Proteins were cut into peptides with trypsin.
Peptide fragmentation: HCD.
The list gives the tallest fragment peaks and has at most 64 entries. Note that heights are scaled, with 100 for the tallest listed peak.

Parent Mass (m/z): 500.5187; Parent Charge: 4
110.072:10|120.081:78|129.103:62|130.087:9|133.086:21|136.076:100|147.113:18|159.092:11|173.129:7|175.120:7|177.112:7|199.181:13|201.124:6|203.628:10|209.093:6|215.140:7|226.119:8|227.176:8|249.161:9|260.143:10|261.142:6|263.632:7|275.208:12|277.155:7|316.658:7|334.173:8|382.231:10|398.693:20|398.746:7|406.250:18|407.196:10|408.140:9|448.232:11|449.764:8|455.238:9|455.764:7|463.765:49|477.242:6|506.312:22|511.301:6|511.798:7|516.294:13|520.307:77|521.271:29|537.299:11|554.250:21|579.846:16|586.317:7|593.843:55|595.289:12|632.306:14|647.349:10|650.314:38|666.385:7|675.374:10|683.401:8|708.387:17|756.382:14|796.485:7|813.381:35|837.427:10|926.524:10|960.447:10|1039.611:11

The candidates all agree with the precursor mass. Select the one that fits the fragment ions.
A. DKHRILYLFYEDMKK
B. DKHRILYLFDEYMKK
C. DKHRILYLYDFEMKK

DKHRILYLFYEDMKK, option A.

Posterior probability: 0.99
Peak labels:
110.072: H immonium
120.081: F immonium
129.103: y1-H2O
130.087: y1-NH3
136.076: Y immonium
147.113: y1
199.181: int. IL-CO
203.628: y3^2
226.119: b2-H2O
227.176: int. IL
249.161: int. LY-CO
260.143: b4-H2O^2
261.142: y4^2
275.208: y2
277.155: int. LY
316.658: y5-H2O^2
382.231: b6^2
406.250: y3
407.196: y6^2
408.140: int. YED
463.765: b7^2
511.301: b8-H2O^2
511.798: b8-NH3^2
520.307: b8^2
521.271: y4
593.843: b9^2
632.306: y5-H2O
650.314: y5
675.374: b10^2
813.381: y6
926.524: b7
960.447: y7
1039.611: b8